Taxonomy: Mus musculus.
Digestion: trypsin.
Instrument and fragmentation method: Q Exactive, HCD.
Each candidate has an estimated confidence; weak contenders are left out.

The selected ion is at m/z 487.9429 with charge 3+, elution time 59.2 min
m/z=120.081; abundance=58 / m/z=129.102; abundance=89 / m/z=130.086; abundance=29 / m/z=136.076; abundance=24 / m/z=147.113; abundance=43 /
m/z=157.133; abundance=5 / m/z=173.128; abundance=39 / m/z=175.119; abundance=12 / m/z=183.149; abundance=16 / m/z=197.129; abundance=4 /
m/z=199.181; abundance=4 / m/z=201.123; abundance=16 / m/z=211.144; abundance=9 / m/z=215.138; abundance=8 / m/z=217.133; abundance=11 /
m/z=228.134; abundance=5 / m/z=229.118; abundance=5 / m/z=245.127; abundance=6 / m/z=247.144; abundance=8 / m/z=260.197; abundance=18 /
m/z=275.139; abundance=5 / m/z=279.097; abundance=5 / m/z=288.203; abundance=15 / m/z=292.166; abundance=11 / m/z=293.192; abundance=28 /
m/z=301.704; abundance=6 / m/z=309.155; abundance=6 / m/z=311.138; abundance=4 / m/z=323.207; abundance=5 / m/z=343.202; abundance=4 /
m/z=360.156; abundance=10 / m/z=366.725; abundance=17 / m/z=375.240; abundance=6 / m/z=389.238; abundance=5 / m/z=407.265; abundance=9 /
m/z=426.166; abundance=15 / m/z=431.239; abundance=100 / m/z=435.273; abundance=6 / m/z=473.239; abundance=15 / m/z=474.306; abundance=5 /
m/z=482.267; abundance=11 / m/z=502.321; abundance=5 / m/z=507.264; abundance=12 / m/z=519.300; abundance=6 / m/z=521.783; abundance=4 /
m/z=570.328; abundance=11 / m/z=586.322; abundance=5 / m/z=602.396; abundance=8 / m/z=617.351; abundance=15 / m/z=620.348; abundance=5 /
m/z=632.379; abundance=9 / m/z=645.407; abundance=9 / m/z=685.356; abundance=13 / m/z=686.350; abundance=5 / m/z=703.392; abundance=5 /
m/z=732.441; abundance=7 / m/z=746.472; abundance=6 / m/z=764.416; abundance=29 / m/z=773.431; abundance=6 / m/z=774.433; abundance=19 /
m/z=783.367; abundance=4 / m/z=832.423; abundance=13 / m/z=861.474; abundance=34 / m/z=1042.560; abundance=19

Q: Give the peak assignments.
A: 120.081 [Imm-F], 129.102 [y1-H2O], 130.086 [y1-NH3], 136.076 [Imm-Y], 147.113 [y1], 260.197 [y2], 275.139 [b2-NH3], 292.166 [b2], 389.238 [b6++], 407.265 [y3], 426.166 [internal-FDY], 473.239 [internal-PLFD], 482.267 [prec-NH3+++], 521.783 [y8++], 570.328 [y4], 685.356 [y5], 783.367 [internal-PLFDYF], 832.423 [y6], 1042.560 [y8]

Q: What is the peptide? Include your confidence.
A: KYKPLFDYFIK
Probability: 99%

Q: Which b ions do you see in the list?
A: b2 and b6.

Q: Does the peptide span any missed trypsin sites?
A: n = 1; after K1.